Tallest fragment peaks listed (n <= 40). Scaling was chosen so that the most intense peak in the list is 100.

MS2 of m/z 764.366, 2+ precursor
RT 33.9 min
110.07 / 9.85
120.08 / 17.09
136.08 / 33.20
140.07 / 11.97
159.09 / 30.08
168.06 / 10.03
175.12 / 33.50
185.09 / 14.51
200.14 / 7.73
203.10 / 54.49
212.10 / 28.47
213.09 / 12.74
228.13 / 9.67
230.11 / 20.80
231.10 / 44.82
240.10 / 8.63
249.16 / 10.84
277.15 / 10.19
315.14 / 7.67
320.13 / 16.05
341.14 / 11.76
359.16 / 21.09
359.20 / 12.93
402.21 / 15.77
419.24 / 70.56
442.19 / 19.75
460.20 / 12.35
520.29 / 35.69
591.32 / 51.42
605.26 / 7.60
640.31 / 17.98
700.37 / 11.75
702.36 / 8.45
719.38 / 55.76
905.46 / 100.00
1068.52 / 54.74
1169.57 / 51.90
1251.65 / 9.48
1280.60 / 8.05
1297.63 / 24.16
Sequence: TEQTYWQATPFR
Confidence: very strong
PTMs: none; Elemental formula: C70H98N18O21; Observed mass: 1526.717 Da; Order not fixed by the main ion series: T1-E2, P10-F11
Labelled peaks:
110.07 / 9.85 "none"
120.08 / 17.09 "immonium F"
136.08 / 33.20 "immonium Y"
140.07 / 11.97 "none"
159.09 / 30.08 "immonium W"
168.06 / 10.03 "none"
175.12 / 33.50 "y1"
185.09 / 14.51 "none"
200.14 / 7.73 "none"
203.10 / 54.49 "a2"
212.10 / 28.47 "int. QT-H2O"
213.09 / 12.74 "b2-H2O"
228.13 / 9.67 "none"
230.11 / 20.80 "int. QT"
231.10 / 44.82 "b2"
240.10 / 8.63 "none"
249.16 / 10.84 "none"
277.15 / 10.19 "none"
315.14 / 7.67 "int. WQ"
320.13 / 16.05 "none"
341.14 / 11.76 "b3-H2O"
359.16 / 21.09 "b3"
359.20 / 12.93 "none"
402.21 / 15.77 "y3-NH3"
419.24 / 70.56 "y3"
442.19 / 19.75 "b4-H2O"
460.20 / 12.35 "b4"
520.29 / 35.69 "y4"
591.32 / 51.42 "y5"
605.26 / 7.60 "b5-H2O"
640.31 / 17.98 "y10-H2O^2"
700.37 / 11.75 "none"
702.36 / 8.45 "y6-NH3"
719.38 / 55.76 "y6"
905.46 / 100.00 "y7"
1068.52 / 54.74 "y8"
1169.57 / 51.90 "y9"
1251.65 / 9.48 "none"
1280.60 / 8.05 "y10-NH3"
1297.63 / 24.16 "y10"

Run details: organism=Homo sapiens. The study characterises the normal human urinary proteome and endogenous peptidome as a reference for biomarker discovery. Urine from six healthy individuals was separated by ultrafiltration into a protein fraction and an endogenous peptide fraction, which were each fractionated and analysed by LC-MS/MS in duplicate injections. Ion dissociation was performed by HCD.